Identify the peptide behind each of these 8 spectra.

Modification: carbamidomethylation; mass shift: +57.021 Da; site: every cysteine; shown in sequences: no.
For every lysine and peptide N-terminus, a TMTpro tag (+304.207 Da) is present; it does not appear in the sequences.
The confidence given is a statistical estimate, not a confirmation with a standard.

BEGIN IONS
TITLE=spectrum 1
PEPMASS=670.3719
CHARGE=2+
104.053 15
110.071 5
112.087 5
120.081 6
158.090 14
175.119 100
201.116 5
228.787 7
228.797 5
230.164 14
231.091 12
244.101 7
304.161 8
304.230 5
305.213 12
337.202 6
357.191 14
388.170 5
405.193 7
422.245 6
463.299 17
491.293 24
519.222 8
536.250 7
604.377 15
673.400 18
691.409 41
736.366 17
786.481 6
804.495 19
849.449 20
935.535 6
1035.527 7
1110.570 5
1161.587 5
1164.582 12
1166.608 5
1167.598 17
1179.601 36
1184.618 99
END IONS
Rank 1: WISIMTER
P(correct): 99%
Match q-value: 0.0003
Interpreted peaks: 175.119 y1, 691.409 b3, 491.293 b1, 849.449 y7, 804.495 b4, 673.400 b3-H2O, 736.366 y6, 463.299 a1, 104.053 M immonium, 604.377 b2, 305.213 intact tag, 519.222 y4-NH3, 304.161 y2, 536.250 y4, 935.535 b5, 786.481 b4-H2O, 112.087 R-NH3 immonium

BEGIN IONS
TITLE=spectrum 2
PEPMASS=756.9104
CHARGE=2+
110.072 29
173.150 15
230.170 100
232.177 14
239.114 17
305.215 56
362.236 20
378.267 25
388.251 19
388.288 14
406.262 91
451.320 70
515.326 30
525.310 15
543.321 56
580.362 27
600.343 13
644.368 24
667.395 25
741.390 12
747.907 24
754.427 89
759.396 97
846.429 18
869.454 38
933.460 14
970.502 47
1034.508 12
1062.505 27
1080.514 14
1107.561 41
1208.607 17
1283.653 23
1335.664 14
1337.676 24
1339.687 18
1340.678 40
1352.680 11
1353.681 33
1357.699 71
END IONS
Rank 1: THTDSSEK
P(correct): 99%
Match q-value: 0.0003
Interpreted peaks: 759.396 b4, 406.262 b1, 754.427 y4, 451.320 y1, 305.215 intact tag, 543.321 b2, 970.502 y6, 1107.561 y7, 869.454 y5, 515.326 a2, 110.072 H immonium, 1062.505 b7, 580.362 y2, 667.395 y3, 378.267 a1, 644.368 b3, 747.907 parent-H2O++, 846.429 b5, 239.114 HT internal, 525.310 b2-H2O, 933.460 b6, 1034.508 a7, 741.390 b4-H2O

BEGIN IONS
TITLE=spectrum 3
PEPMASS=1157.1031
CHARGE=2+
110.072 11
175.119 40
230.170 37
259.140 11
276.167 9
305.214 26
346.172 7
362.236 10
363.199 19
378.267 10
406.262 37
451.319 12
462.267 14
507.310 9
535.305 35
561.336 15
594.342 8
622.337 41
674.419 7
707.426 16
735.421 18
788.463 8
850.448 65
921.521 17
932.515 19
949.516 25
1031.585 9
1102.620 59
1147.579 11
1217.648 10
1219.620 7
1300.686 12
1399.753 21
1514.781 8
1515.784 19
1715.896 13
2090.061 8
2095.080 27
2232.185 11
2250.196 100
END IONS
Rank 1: TESIDVM(+15.99)DAVGSNIVVSTR
P(correct): 99%
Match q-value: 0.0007
Interpreted peaks: 850.448 b5, 1102.620 y11, 622.337 b3, 175.119 y1, 406.262 b1, 535.305 b2, 305.214 intact tag, 949.516 b6, 1399.753 y14-CH4SO, 932.515 y9, 363.199 y3, 735.421 b4, 921.521 a6, 707.426 a4, 561.336 y5, 462.267 y4, 1300.686 y13-CH4SO, 1147.579 b8-CH4SO, 259.140 y2-NH3, 378.267 a1, 1217.648 y12, 1031.585 y10, 276.167 y2, 507.310 a2, 594.342 a3, 788.463 y7, 1514.781 y15-CH4SO, 346.172 y3-NH3, 674.419 y6

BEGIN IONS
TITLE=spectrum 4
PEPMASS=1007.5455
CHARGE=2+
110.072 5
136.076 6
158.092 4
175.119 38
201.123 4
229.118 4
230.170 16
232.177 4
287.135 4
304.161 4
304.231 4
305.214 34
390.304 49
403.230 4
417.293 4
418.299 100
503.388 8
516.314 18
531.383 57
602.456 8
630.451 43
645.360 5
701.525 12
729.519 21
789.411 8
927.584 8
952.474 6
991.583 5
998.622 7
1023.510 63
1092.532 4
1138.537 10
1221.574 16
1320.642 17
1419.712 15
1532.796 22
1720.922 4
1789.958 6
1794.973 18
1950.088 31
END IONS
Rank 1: IIVVM(+15.99)DAYGSELVER
P(correct): 99%
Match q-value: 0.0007
Interpreted peaks: 418.299 b1, 1023.510 y9, 531.383 b2, 390.304 a1, 630.451 b3, 175.119 y1, 305.214 intact tag, 1532.796 y14-CH4SO, 729.519 b4, 516.314 y4, 1320.642 y12-CH4SO, 1221.574 y11-CH4SO, 1419.712 y13-CH4SO, 701.525 a4, 1138.537 y10, 789.411 y7, 602.456 a3, 927.584 b6-CH4SO, 503.388 a2, 998.622 b7-CH4SO, 952.474 y8, 136.076 Y immonium, 991.583 b6, 645.360 y5, 304.161 y2, 158.092 y1-NH3, 287.135 y2-NH3, 201.123 VE-CO internal, 403.230 y3, 229.118 VE internal

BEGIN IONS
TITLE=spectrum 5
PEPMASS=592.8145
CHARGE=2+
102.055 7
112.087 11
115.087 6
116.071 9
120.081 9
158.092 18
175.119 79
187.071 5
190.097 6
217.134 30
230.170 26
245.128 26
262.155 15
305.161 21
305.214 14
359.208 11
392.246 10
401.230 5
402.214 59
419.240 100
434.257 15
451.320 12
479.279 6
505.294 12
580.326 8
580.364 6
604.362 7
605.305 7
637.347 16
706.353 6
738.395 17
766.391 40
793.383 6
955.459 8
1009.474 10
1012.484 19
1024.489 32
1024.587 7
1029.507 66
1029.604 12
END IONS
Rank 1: SSTGEPFR
P(correct): 99%
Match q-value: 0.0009
Interpreted peaks: 419.240 y3, 175.119 y1, 402.214 y3-NH3, 766.391 b5, 217.134 PF-CO internal, 245.128 PF internal, 305.161 y2-NH3, 158.092 y1-NH3, 738.395 a5, 637.347 b4, 305.214 intact tag, 112.087 R-NH3 immonium, 392.246 b1, 120.081 F immonium, 580.326 b3, 605.305 y5, 102.055 E immonium, 706.353 y6, 793.383 y7, 479.279 b2, 187.071 GE internal, 401.230 y3-H2O

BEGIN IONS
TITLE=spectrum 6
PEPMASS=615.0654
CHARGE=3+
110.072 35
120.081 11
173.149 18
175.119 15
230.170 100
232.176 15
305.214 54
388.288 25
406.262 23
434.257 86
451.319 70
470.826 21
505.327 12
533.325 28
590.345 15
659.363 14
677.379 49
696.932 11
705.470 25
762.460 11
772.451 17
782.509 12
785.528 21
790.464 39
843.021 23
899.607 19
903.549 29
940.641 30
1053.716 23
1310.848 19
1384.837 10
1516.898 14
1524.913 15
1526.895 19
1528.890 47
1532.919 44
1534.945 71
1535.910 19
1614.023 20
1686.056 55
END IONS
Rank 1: EVGSIIGKK
P(correct): 99%
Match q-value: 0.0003
Interpreted peaks: 434.257 b1, 451.319 y1, 305.214 intact tag, 677.379 b4, 790.464 b5, 940.641 y3, 903.549 b6, 533.325 b2, 705.470 y8++, 406.262 a1, 470.826 y3++, 772.451 b5-H2O, 590.345 b3, 659.363 b4-H2O, 505.327 a2, 696.932 b8++

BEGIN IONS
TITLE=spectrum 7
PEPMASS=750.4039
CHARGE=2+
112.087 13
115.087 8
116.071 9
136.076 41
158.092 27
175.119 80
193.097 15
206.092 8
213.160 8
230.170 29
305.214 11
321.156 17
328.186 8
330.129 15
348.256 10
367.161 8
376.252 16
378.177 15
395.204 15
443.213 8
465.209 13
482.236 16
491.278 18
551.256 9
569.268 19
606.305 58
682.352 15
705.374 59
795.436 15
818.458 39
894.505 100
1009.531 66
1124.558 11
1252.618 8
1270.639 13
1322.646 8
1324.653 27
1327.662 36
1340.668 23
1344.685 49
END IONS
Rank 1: ADDVILSSGYR
P(correct): 90%
Could also be: ADDVIISSGYR 10%
Leucine and isoleucine cannot be told apart here.
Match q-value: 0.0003
Interpreted peaks, assuming the first: 894.505 y8, 175.119 y1, 1009.531 y9, 705.374 b4, 606.305 b3, 136.076 Y immonium, 818.458 b5, 158.092 y1-NH3, 569.268 y5, 491.278 b2, 321.156 y2-NH3, 482.236 y4, 376.252 b1, 682.352 y6, 330.129 DDV internal, 378.177 y3-NH3, 395.204 y3, 795.436 y7, 112.087 R-NH3 immonium, 465.209 y4-NH3, 1124.558 y10, 305.214 intact tag, 348.256 a1, 551.256 y5-H2O, 328.186 DVI internal, 213.160 VI internal, 443.213 DDVI internal

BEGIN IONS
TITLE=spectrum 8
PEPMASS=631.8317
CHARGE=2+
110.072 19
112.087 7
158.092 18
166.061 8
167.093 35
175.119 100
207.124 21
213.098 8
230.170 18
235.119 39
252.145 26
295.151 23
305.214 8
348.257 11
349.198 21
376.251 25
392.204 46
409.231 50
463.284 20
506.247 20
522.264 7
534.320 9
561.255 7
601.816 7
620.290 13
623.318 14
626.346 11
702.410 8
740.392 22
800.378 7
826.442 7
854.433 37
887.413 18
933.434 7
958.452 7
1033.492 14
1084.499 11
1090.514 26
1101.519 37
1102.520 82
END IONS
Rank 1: ASYNNPHR
P(correct): 99%
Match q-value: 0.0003
Interpreted peaks: 175.119 y1, 409.231 y3, 392.204 y3-NH3, 235.119 PH internal, 854.433 b5, 376.251 b1, 295.151 y2-NH3, 740.392 b4, 207.124 PH-CO internal, 463.284 b2, 506.247 y4-NH3, 110.072 H immonium, 887.413 y7, 158.092 y1-NH3, 623.318 parent-NH3++, 620.290 y5-NH3, 348.257 a1, 626.346 b3, 305.214 intact tag, 826.442 a5, 112.087 R-NH3 immonium, 800.378 y6

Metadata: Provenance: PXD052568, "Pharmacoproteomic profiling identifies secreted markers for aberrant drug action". The sample under study is from Homo sapiens. Secretome or cell samples prepared by SP3 with trypsin/LysC digestion, TMT or TMTpro labelling, and high-pH reversed-phase fractionation. Nano-LC C18 (50 cm) separation, data-dependent HCD on Q Exactive or Orbitrap Fusion Lumos. Enzyme: trypsin.